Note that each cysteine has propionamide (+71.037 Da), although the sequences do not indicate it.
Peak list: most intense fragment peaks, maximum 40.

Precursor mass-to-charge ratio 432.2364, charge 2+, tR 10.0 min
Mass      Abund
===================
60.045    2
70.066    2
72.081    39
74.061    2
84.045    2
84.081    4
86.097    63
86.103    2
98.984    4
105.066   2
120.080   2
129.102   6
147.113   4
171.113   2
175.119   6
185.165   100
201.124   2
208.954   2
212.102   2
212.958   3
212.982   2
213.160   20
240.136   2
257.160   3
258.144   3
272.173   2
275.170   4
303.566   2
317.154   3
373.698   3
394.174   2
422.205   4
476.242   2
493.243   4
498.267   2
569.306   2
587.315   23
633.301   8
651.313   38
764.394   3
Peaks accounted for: 147.113 -> y1 +K, 275.170 -> y2 +Q, 422.205 -> y3 +M(+15.99), 493.243 -> y4 +A, 651.313 -> y6 +GT, 764.394 -> y7 +I, 213.160 -> b2 +VI, 129.102 -> y1-H2O, 257.160 -> y2-H2O, 258.144 -> y2-NH3, 587.315 -> y6-CH4SO, 633.301 -> y6-H2O, 317.154 -> y6-H2O++, 373.698 -> y7-H2O++, 185.165 -> a2, 171.113 -> IG internal, 72.081 -> imm V, 74.061 -> imm T, 84.045 -> imm Q-NH3, 84.081 -> imm K-NH3, 86.097 -> imm L/I
First choice: VIGTAM(+15.99)QK
How sure: 0.99
Chemical formula: C36H66N10O12S
Monoisotopic mass: 862.4582 Da
Precursor error: +0.0 ppm
Cleavages seen: 6 of 7

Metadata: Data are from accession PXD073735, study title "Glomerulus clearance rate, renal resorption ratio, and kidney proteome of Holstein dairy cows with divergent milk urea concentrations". Organism of origin: Bos taurus. Experimental condition: strain: German Holstein; material: kidney cortex and medulla; medium: total mixed ration, 15% crude protein. The enzyme used for digestion was trypsin. Spectra were acquired on Q Exactive HF.